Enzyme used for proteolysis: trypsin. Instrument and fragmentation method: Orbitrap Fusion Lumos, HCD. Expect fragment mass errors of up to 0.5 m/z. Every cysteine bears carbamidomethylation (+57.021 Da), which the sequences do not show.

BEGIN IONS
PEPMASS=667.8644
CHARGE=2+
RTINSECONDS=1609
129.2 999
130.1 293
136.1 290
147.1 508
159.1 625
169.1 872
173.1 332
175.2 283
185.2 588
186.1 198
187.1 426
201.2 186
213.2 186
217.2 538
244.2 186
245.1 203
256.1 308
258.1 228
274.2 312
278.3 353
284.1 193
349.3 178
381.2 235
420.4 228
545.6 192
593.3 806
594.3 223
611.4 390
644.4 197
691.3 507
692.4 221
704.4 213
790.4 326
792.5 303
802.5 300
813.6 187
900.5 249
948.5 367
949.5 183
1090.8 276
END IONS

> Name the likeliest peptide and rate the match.
LMGDKVSAIAAMK
Confidence: near certain, 99%

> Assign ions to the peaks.
129.2 y1-H2O; 147.1 y1; 217.2 a2; 245.1 b2; 274.2 a3; 278.3 y2; 284.1 b3-H2O; 349.3 y3; 420.4 y4; 611.4 y12^2; 644.4 b6; 691.3 y7; 692.4 y7 M+1; 790.4 y8; 802.5 b8; 900.5 y9-H2O; 1090.8 y11

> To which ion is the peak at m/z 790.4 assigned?
m/z 790.4: y8, the last 8 residues (VSAIAAMK), charge 1+.